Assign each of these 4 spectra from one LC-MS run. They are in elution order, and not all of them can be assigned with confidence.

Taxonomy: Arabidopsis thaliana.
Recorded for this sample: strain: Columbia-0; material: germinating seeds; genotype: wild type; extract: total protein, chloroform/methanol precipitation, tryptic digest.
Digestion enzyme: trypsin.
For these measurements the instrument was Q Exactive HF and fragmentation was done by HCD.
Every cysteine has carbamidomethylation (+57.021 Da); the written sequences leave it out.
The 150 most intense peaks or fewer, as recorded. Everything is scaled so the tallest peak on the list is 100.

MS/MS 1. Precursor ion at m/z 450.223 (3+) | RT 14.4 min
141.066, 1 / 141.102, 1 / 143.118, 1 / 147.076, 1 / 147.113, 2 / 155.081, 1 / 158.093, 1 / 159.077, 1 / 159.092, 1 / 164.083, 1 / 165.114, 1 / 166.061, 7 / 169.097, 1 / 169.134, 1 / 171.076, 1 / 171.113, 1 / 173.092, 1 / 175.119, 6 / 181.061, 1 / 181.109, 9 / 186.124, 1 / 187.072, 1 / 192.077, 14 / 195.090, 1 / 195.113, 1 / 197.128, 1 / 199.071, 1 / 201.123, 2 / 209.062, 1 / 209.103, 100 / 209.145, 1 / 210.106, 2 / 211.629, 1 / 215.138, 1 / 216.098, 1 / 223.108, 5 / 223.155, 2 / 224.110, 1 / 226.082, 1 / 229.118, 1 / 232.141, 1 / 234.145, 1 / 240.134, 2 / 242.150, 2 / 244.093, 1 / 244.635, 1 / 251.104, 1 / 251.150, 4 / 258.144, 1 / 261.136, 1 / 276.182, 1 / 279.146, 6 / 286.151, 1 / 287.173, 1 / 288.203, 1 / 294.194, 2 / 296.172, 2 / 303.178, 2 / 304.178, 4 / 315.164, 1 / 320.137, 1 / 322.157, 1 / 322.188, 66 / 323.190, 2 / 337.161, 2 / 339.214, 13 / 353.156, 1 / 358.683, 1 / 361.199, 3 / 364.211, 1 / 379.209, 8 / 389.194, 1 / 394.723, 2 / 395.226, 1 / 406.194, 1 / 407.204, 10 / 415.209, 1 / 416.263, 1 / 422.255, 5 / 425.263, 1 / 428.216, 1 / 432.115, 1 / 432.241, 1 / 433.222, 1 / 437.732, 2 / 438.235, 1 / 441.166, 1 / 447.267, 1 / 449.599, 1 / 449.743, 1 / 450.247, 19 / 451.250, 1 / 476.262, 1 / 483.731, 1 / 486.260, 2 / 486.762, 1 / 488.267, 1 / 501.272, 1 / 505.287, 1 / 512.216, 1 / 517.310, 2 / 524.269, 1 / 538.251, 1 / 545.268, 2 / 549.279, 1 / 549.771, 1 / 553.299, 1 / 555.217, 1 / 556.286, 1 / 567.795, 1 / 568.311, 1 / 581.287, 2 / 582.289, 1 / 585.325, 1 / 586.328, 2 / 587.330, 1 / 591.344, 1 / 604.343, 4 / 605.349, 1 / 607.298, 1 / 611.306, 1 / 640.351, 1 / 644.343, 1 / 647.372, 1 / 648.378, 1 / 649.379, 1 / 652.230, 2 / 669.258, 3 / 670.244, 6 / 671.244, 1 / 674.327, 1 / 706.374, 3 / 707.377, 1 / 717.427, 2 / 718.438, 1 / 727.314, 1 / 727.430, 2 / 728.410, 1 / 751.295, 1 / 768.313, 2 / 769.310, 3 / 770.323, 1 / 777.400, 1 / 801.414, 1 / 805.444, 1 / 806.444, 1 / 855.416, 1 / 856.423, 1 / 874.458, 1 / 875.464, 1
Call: SYIEKGSDYASK at M+1 (prob. 30%) or something else (prob. 70%)
Peak assignments:
  147.113 y1
  223.108 a2
  224.110 a2 isotope
  234.145 y2
  251.104 b2
  287.173 y3-H2O
  428.216 y8++
  483.731 y9-H2O++
  549.279 y10++
  674.327 precursor++
  727.314 y7
  855.416 y8
  856.423 y8 isotope

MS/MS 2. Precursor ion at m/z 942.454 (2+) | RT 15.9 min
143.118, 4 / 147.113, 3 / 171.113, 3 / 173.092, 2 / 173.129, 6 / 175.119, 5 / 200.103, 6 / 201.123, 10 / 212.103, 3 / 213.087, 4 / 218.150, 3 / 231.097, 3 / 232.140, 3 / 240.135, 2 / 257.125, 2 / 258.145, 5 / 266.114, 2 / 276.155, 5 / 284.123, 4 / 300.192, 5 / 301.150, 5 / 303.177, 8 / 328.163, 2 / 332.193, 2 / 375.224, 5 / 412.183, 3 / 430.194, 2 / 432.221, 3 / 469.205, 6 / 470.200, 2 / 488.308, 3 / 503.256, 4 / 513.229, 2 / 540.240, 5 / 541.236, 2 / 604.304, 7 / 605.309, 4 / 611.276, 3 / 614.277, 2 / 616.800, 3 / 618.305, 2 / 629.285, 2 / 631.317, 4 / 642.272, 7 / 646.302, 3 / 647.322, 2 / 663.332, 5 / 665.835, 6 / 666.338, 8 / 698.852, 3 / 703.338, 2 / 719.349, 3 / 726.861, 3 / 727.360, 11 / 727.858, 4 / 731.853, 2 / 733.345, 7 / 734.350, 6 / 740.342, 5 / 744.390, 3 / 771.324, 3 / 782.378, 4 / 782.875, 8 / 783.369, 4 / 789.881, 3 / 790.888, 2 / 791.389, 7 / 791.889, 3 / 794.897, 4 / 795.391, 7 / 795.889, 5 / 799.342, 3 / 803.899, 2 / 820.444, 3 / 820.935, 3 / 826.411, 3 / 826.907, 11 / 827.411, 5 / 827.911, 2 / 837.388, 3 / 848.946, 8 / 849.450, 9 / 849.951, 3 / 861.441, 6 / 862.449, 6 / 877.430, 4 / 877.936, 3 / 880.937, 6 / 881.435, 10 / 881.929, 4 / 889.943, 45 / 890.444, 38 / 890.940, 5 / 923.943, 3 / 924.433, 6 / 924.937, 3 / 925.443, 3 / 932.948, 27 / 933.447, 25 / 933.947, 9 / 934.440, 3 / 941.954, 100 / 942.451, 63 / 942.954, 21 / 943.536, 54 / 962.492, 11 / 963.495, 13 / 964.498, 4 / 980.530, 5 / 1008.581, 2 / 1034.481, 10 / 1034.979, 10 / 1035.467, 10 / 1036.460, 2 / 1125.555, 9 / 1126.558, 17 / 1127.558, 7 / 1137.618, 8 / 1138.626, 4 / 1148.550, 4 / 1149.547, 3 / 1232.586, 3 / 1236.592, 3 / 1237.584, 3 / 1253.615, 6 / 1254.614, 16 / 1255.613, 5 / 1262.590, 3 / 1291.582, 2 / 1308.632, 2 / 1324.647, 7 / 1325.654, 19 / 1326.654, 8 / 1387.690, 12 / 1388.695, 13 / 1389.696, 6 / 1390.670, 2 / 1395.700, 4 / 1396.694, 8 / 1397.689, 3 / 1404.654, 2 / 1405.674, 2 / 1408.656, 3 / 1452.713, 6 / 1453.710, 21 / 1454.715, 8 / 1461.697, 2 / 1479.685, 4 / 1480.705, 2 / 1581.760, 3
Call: ETAQGAAQYTKETAEAGR at M+2 (prob. 98%)
Share of listed intensity explained: 36%
Residues the ladder does not order: E1-T2, A3-Q4
Peak assignments:
  175.119 y1
  200.103 int GAA
  213.087 b2-H2O
  231.097 b2
  232.140 y2
  257.125 int AQG
  284.123 b3-H2O
  301.150 int TAQ
  303.177 y3
  328.163 int AQGA
  412.183 b4-H2O
  430.194 b4
  432.221 y4
  469.205 b5-H2O
  503.256 y5
  540.240 b6-H2O
  604.304 y6
  605.309 y6 isotope
  611.276 b7-H2O
  618.305 y11-H2O++
  629.285 b7
  726.861 y14++
  727.360 y14++ isotope
  727.858 y14++ 2nd isotope
  733.345 y7
  734.350 y7 isotope
  782.378 y15-NH3++
  782.875 y15-NH3++ isotope
  826.411 y16++
  826.907 y16++ isotope
  827.411 y16++ 2nd isotope
  827.911 y16++ 3rd isotope
  861.441 y8
  862.449 y8 isotope
  932.948 precursor-NH3++
  933.447 precursor-NH3++ isotope
  933.947 precursor-NH3++ 2nd isotope
  962.492 y9
  963.495 y9 isotope
  964.498 y9 2nd isotope
  1125.555 y10
  1126.558 y10 isotope
  1127.558 y10 2nd isotope
  1236.592 y11-NH3
  1253.615 y11
  1254.614 y11 isotope
  1255.613 y11 2nd isotope
  1324.647 y12
  1325.654 y12 isotope
  1326.654 y12 2nd isotope
  1395.700 y13
  1396.694 y13 isotope
  1397.689 y13 2nd isotope
  1452.713 y14
  1453.710 y14 isotope
  1454.715 y14 2nd isotope

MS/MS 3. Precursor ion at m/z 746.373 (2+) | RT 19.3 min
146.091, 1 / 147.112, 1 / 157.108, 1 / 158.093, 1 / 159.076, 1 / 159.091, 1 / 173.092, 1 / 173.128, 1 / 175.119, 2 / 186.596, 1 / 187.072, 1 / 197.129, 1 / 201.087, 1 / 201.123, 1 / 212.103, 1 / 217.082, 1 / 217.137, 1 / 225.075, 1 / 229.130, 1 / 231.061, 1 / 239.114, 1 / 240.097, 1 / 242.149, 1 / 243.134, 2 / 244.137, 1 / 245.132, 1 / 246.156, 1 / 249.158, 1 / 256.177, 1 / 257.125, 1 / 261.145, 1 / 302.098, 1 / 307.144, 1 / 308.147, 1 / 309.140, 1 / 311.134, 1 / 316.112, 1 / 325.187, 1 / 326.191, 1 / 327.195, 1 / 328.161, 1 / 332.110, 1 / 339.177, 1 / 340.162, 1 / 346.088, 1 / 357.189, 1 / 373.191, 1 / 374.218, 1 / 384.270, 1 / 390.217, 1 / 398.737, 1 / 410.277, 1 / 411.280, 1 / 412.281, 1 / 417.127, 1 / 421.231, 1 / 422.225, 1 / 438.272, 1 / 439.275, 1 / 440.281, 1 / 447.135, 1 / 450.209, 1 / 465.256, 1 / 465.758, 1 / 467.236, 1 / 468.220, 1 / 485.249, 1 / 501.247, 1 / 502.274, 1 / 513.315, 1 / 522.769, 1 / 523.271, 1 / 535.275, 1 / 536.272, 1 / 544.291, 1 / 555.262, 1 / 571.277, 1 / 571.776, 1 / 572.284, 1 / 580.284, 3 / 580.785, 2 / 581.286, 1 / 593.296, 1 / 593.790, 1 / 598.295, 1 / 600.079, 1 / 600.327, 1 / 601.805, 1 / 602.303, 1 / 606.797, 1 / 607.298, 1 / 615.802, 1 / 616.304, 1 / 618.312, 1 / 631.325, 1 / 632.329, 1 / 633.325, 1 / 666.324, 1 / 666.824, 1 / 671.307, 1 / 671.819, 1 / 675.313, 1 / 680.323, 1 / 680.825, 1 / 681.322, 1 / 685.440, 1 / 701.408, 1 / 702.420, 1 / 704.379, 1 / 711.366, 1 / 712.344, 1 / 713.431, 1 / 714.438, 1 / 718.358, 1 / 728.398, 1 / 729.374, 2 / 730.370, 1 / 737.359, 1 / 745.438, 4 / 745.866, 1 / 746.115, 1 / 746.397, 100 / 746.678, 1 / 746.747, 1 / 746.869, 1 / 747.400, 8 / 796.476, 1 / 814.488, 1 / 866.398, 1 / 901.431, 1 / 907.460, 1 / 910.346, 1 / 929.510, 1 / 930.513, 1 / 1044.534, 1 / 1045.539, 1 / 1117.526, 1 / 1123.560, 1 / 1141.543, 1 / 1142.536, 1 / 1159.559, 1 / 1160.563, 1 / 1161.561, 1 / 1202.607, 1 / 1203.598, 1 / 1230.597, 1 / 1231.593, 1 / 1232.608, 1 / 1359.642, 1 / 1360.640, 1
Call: RVKESLTDDDAEL at M+1 (prob. 99%)
Share of listed intensity explained: 14%
Residues the ladder does not order: R1-V2, S5-L6, T7-D8
Peak assignments:
  243.134 y2-H2O
  244.137 y2-H2O isotope
  256.177 b2
  261.145 y2
  302.098 int DDA
  316.112 int DAE
  332.110 int TDD
  346.088 int DDD
  384.270 b3
  398.737 b7-H2O++
  417.127 int DDDA
  447.135 int TDDD
  465.256 b8++
  465.758 b8++ isotope
  513.315 b4
  522.769 b9++
  523.271 b9++ isotope
  571.277 b10-H2O++
  571.776 b10-H2O++ isotope
  580.284 b10++
  580.785 b10++ isotope
  581.286 b10++ 2nd isotope
  606.797 b11-H2O++
  607.298 b11-H2O++ isotope
  615.802 b11++
  616.304 b11++ isotope
  680.323 b12++
  680.825 b12++ isotope
  681.322 b12++ 2nd isotope
  685.440 a6
  713.431 b6
  714.438 b6 isotope
  737.359 precursor-NH3++
  745.866 precursor++
  929.510 b8
  930.513 b8 isotope
  1044.534 b9
  1045.539 b9 isotope
  1141.543 b10-H2O
  1142.536 b10-H2O isotope
  1159.559 b10
  1160.563 b10 isotope
  1161.561 b10 2nd isotope
  1202.607 a11
  1230.597 b11
  1231.593 b11 isotope
  1359.642 b12
  1360.640 b12 isotope

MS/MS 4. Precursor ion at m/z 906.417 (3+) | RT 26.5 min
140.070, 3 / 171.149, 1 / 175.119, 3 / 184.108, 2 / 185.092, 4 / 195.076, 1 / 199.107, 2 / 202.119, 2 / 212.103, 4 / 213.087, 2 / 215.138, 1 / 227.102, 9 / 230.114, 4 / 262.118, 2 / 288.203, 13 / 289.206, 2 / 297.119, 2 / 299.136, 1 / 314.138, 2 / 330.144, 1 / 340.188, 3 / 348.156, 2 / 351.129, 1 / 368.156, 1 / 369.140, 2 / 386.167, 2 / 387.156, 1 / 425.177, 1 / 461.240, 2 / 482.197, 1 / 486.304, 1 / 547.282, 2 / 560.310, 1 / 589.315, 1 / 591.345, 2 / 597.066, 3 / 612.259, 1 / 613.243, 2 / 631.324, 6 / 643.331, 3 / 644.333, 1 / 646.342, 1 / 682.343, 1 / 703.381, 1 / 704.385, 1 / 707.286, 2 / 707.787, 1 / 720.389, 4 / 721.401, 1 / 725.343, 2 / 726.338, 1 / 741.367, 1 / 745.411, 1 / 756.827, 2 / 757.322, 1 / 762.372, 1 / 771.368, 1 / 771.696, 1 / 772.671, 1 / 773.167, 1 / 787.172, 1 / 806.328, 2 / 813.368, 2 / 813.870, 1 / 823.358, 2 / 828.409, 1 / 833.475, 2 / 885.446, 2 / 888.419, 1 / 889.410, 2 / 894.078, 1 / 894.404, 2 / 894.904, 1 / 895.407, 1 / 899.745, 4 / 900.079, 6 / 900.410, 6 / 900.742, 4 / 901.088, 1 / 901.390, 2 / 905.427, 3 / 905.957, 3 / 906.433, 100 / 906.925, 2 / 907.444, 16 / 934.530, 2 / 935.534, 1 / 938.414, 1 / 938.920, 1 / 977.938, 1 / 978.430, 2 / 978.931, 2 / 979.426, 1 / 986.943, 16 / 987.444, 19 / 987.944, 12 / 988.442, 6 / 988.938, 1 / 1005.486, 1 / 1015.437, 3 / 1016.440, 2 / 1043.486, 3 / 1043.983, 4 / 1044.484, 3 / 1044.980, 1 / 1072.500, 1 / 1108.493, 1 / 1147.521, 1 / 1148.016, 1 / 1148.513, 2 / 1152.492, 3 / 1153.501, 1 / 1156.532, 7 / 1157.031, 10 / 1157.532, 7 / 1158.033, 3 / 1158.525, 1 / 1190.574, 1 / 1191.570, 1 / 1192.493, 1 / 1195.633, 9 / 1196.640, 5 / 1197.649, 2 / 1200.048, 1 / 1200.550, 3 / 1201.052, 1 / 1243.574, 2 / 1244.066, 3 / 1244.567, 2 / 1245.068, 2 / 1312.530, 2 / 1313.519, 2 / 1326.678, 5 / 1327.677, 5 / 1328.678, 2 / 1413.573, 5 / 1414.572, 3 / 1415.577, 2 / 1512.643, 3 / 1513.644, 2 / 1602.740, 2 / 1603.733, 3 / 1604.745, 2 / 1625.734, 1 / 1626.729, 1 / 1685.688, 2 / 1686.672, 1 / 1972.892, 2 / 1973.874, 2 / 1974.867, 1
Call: QTSSPELPSYIVTCHNCGHGSDLR at M+2 (prob. 99%)
Share of listed intensity explained: 49%
Residues the ladder does not order: Q1-T2, P5-E6, S9-Y10, G18-H19, G20-S21
Peak assignments:
  175.119 y1
  185.092 int SP
  199.107 int PE-CO
  202.119 y3++
  212.103 b2-H2O
  213.087 b2-NH3
  227.102 int PE
  230.114 b2
  288.203 y2
  289.206 y2 isotope
  299.136 b3-H2O
  330.144 int PSY-H2O
  340.188 int PEL
  348.156 int PSY
  386.167 b4-H2O
  387.156 b4-NH3
  461.240 int LPSY
  547.282 y5
  560.310 int PSYIV
  612.259 b6-H2O
  613.243 b6-NH3
  707.286 y12++
  707.787 y12++ isotope
  725.343 b7-H2O
  726.338 b7-NH3
  741.367 y7
  756.827 y13++
  757.322 y13++ isotope
  813.368 y14++
  813.870 y14++ isotope
  899.745 precursor-H2O+++
  900.079 precursor-H2O+++ isotope
  900.410 precursor-H2O+++ 2nd isotope
  900.742 precursor-H2O+++ 3rd isotope
  901.390 y8
  938.414 y16++
  938.920 y16++ isotope
  977.938 y17-H2O++
  978.430 y17-NH3++
  978.931 y17-NH3++ isotope
  979.426 y17-NH3++ 2nd isotope
  986.943 y17++
  987.444 y17++ isotope
  987.944 y17++ 2nd isotope
  988.442 y17++ 3rd isotope
  1015.437 y9
  1016.440 y9 isotope
  1043.486 y18++
  1043.983 y18++ isotope
  1044.484 y18++ 2nd isotope
  1044.980 y18++ 3rd isotope
  1072.500 b10-H2O
  1147.521 y20-H2O++
  1148.016 y20-H2O++ isotope
  1148.513 y20-H2O++ 2nd isotope
  1152.492 y10
  1153.501 y10 isotope
  1156.532 y20++
  1157.031 y20++ isotope
  1157.532 y20++ 2nd isotope
  1158.033 y20++ 3rd isotope
  1200.048 y21++
  1200.550 y21++ isotope
  1201.052 y21++ 2nd isotope
  1243.574 y22++
  1244.066 y22++ isotope
  1244.567 y22++ 2nd isotope
  1245.068 y22++ 3rd isotope
  1312.530 y11
  1413.573 y12
  1414.572 y12 isotope
  1415.577 y12 2nd isotope
  1512.643 y13
  1513.644 y13 isotope
  1625.734 y14
  1626.729 y14 isotope
  1972.892 y17